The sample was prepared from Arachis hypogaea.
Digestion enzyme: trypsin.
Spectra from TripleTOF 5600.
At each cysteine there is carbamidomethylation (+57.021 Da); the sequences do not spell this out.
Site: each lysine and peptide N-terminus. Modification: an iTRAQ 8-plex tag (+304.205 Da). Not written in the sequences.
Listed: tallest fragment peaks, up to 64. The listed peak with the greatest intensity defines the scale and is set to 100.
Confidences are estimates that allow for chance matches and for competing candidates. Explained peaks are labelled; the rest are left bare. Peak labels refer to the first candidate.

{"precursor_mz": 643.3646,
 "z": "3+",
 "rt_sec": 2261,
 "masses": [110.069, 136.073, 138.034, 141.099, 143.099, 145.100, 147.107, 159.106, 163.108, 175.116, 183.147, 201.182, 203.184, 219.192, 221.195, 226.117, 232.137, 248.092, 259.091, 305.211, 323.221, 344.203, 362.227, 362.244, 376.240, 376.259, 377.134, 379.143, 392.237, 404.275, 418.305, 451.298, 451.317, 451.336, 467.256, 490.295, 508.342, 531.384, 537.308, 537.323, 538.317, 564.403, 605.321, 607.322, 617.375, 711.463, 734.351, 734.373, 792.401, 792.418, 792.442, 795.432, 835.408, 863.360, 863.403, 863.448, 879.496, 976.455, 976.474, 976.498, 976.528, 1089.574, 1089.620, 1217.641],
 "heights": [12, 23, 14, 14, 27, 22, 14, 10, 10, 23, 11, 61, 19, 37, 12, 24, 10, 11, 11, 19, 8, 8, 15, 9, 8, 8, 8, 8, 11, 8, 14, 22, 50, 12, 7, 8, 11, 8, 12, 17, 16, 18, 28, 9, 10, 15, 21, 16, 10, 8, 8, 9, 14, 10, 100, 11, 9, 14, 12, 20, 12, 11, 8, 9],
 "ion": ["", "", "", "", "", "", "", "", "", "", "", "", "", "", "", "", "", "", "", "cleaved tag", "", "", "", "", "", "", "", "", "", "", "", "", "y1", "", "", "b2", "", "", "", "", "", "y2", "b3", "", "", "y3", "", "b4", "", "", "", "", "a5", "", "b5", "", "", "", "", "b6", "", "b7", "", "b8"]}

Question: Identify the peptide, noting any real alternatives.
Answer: GQDEEILQFLK
Conf.: 0.99

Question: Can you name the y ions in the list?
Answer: y1, y2 and y3.